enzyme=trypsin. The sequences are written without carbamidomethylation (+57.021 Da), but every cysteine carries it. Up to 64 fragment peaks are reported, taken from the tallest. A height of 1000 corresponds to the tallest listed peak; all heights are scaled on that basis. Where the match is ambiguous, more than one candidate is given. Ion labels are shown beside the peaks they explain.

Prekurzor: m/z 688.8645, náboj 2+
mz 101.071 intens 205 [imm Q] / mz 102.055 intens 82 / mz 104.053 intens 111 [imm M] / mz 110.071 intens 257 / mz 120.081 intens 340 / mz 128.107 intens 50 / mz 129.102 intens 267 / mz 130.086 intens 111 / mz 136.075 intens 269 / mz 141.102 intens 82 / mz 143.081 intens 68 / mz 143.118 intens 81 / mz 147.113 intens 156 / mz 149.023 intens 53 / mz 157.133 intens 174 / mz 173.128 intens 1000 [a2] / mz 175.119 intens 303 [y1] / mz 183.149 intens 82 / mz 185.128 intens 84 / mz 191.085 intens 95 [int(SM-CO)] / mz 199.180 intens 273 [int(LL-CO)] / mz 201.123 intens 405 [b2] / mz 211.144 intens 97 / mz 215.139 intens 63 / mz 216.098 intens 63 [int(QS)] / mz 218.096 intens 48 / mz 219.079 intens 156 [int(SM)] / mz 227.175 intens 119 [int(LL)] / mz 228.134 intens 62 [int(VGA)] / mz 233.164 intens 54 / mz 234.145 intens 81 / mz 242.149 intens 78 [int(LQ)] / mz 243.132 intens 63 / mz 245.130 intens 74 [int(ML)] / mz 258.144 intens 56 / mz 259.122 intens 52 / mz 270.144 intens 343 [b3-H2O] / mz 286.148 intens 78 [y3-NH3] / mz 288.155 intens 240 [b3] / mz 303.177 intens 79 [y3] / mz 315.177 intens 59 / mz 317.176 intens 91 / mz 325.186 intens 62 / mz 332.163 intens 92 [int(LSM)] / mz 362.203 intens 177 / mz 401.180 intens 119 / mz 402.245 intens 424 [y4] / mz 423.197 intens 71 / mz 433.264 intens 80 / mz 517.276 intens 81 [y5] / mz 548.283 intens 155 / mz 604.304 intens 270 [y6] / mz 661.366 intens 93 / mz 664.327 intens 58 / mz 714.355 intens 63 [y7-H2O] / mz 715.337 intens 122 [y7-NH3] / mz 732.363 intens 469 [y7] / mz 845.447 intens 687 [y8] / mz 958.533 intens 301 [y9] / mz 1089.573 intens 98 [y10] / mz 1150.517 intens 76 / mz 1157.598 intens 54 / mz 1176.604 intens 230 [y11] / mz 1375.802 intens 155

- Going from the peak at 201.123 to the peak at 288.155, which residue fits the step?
  The difference is 87.032, which corresponds to serine (S), residue mass 87.032.

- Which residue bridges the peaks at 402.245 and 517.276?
  The gap comes to 115.031. The residue that fits is aspartate (D), residue mass 115.027.

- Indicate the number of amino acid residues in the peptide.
  Residues: 13.

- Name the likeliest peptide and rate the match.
  SLSMLLQSDVGAR (firm)